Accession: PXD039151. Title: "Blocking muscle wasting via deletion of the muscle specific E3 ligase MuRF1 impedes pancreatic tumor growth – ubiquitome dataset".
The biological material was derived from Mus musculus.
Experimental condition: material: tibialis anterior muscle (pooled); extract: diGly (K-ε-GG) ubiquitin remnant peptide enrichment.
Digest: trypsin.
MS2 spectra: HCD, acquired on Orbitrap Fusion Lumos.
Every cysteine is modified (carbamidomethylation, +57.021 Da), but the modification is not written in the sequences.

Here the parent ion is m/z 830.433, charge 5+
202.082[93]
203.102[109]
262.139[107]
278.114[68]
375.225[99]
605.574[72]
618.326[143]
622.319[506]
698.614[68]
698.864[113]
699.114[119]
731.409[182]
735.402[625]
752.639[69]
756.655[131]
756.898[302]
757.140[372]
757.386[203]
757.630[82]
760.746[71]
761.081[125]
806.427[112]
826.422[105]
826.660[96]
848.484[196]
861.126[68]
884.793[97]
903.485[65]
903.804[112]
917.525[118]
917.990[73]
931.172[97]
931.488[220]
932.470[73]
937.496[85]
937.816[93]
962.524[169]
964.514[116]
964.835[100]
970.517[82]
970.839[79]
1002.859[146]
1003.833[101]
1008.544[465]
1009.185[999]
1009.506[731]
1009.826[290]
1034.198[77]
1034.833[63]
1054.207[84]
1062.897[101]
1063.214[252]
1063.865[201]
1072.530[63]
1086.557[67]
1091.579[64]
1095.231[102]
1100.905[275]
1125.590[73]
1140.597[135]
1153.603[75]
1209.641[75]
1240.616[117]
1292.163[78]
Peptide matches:
- SNNFQKPKPAKGKAEAHFSLVHYAGTVDYNIIGW[Trp->Kynurenin]LDK	40%
Fragment matches:
202.082[93] "b2"
203.102[109] "?"
262.139[107] "y2"
278.114[68] "?"
375.225[99] "y3"
605.574[72] "?"
618.326[143] "?"
622.319[506] "y5"
698.614[68] "?"
698.864[113] "?"
699.114[119] "?"
731.409[182] "?"
735.402[625] "y6"
752.639[69] "?"
756.655[131] "?"
756.898[302] "?"
757.140[372] "?"
757.386[203] "?"
757.630[82] "?"
760.746[71] "b21+++"
761.081[125] "b21+++ isotope"
806.427[112] "b22+++"
826.422[105] "?"
826.660[96] "?"
848.484[196] "y7"
861.126[68] "?"
884.793[97] "?"
903.485[65] "?"
903.804[112] "?"
917.525[118] "?"
917.990[73] "?"
931.172[97] "?"
931.488[220] "?"
932.470[73] "?"
937.496[85] "?"
937.816[93] "?"
962.524[169] "y8"
964.514[116] "?"
964.835[100] "?"
970.517[82] "?"
970.839[79] "?"
1002.859[146] "?"
1003.833[101] "?"
1008.544[465] "?"
1009.185[999] "?"
1009.506[731] "?"
1009.826[290] "?"
1034.198[77] "?"
1034.833[63] "?"
1054.207[84] "?"
1062.897[101] "?"
1063.214[252] "?"
1063.865[201] "?"
1072.530[63] "?"
1086.557[67] "?"
1091.579[64] "?"
1095.231[102] "?"
1100.905[275] "?"
1125.590[73] "y9"
1140.597[135] "b21++"
1153.603[75] "?"
1209.641[75] "?"
1240.616[117] "y10"
1292.163[78] "?"